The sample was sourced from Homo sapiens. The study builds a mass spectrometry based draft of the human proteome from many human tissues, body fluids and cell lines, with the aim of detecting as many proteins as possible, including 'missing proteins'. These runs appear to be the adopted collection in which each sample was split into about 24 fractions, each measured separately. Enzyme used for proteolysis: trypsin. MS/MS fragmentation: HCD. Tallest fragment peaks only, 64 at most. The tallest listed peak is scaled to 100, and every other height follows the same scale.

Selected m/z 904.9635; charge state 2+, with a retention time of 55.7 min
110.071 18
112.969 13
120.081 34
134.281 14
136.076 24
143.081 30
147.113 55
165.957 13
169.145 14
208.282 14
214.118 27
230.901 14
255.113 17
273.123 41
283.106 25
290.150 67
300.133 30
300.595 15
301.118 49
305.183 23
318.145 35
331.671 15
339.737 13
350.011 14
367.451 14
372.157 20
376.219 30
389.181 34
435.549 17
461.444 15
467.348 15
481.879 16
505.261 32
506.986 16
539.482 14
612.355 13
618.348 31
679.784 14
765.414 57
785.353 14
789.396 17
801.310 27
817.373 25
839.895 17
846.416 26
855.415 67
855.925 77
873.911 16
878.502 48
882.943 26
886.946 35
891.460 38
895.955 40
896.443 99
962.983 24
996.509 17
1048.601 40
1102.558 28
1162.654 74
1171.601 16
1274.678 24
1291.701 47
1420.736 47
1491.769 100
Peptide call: [+42.0106]-QFAEENGLLFLEASAK [0.90]
Modified residues: acetylation on the N-terminus; Elemental formula: C82H125N19O27; Monoisotopic mass: 1807.8992 Da; Mass error: +7.3 ppm; Bonds covered: 12 of 15; Source protein: Ras-related protein Rab-14 (RAB14, P61106); Protein's organism: Homo sapiens; Precursor neutral mass: 1807.912 Da
Labelled peaks:
120.081 F immonium
143.081 a1
147.113 y1
290.150 a2
300.133 b2-H2O
301.118 b2-NH3
305.183 y3
318.145 b2
372.157 b3-NH3
376.219 y4
389.181 b3
505.261 y5
618.348 y6
765.414 y7
801.310 b7-NH3
878.502 y8
895.955 precursor-H2O(2+)
896.443 precursor-NH3(2+)
1048.601 y10
1162.654 y11
1274.678 y12-NH3
1291.701 y12
1420.736 y13
1491.769 y14